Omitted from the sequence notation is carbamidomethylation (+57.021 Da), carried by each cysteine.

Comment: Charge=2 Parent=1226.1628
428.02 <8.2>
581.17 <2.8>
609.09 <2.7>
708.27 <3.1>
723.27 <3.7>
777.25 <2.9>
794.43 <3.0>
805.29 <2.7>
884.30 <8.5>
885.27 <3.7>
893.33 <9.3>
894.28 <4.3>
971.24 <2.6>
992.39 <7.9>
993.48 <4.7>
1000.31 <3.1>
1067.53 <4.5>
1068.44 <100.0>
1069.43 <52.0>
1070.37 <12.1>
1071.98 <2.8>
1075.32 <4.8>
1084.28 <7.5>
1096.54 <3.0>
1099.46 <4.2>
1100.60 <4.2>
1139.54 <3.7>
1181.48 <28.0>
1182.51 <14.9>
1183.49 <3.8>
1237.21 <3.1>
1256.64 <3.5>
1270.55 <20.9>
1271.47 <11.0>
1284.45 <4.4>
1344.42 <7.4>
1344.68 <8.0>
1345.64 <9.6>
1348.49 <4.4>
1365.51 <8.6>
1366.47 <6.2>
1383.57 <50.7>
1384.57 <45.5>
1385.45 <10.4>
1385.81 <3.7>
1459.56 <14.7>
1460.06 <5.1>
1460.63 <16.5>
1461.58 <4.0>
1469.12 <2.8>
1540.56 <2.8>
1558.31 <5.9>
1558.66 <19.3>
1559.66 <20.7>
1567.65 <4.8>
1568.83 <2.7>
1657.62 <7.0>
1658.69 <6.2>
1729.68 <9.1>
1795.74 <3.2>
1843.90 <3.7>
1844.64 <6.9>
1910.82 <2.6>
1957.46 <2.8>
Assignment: GVQPLLDAVVDYLPSPMDIPAIK, probability 99%
Modifications: none | Matched intensity: 74% | Cleavages seen: 13 of 22 | Precursor neutral mass: 2450.311 Da | Order taken from the database: G1-L6, P16-M17, P20-K23
Marked peaks: y4 at 428.02, b7 at 723.27, b8-NH3 at 777.25, y8 at 884.30, y8 M+1 at 885.27, b9 at 893.33, b9 M+1 at 894.28, y9 at 971.24, b10 at 992.39, b10 M+1 at 993.48, y10 at 1068.44, y10 M+1 at 1069.43, y11 at 1181.48, y11 M+1 at 1182.51, b12 at 1270.55, b12 M+1 at 1271.47, y12 at 1344.68, b13-H2O at 1365.51, b13 at 1383.57, b13 M+1 at 1384.57, y13 at 1459.56, y14-H2O at 1540.56, y14 at 1558.66, y14 M+1 at 1559.66, b15 at 1567.65, b15 M+1 at 1568.83, y15 at 1657.62, y15 M+1 at 1658.69, b17 at 1795.74, y17 at 1843.90, b18 at 1910.82

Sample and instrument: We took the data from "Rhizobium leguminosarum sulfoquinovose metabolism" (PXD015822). Organism(s): Rhizobium cf. leguminosarum. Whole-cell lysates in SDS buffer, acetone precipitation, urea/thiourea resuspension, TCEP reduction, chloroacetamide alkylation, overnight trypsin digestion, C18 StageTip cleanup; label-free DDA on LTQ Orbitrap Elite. Proteins were digested with trypsin. Fragment spectra were generated by CID and measured on LTQ Orbitrap Elite. The fragment scans are low resolution (about ±0.5 m/z).